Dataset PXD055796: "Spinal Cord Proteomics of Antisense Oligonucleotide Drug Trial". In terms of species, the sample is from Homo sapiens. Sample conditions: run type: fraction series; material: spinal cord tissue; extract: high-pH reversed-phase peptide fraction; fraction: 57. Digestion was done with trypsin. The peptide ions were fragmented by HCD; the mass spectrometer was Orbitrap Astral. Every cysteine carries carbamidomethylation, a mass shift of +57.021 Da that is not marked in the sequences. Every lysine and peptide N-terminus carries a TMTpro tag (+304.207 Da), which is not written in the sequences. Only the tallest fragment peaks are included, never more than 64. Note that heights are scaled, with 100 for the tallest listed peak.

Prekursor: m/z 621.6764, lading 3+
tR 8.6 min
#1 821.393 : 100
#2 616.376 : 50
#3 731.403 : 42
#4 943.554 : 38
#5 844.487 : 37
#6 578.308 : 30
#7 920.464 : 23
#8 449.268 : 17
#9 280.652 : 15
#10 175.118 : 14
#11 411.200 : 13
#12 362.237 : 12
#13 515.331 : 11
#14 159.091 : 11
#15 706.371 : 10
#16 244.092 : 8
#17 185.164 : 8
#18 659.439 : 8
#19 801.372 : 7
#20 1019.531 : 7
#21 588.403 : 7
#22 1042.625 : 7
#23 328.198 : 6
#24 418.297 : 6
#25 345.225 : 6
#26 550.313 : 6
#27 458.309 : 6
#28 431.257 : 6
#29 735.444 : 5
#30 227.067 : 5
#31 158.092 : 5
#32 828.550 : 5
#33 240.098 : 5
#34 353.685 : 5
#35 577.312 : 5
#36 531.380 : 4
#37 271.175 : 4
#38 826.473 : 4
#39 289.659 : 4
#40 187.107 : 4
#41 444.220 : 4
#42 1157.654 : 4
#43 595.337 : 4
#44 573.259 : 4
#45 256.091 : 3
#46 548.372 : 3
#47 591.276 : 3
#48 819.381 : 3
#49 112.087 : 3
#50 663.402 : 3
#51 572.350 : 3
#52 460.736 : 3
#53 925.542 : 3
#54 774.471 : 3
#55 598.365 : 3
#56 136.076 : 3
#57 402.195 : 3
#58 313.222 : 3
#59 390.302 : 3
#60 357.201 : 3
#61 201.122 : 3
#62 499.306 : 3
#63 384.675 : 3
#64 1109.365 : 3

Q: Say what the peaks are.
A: y1 +R = 175.118; y3 +GL = 345.225; y4 +L = 458.309; y5 +G = 515.331; y6 +T = 616.376; y7 +D = 731.403; y8 +I = 844.487; y9 +V = 943.554; y10 +V = 1042.625; y11 +D = 1157.654; b1 +G = 362.237; b2 +S = 449.268; b3 +E = 578.308; b4 +Q = 706.371; b5 +D = 821.393; b6 +V = 920.464; b7 +V = 1019.531; y1-NH3 = 158.092; y2-NH3 = 271.175; y3-NH3 = 328.198; y6-H2O = 598.365; y7-H2O²⁺ = 357.201; y8-H2O = 826.473; y9-H2O = 925.542; b2-H2O = 431.257; a3 = 550.313; int QD = 244.092; imm(R-NH3) = 112.087

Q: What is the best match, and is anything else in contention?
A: GSEQDVVIDTGLGLR
Certainty: 0.99

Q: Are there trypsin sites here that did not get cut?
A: No, none.

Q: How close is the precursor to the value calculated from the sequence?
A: A theoretical m/z of 621.6763 puts the error at +0.2 ppm.

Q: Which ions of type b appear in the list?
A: b1, b2, b3, b4, b5, b6 and b7.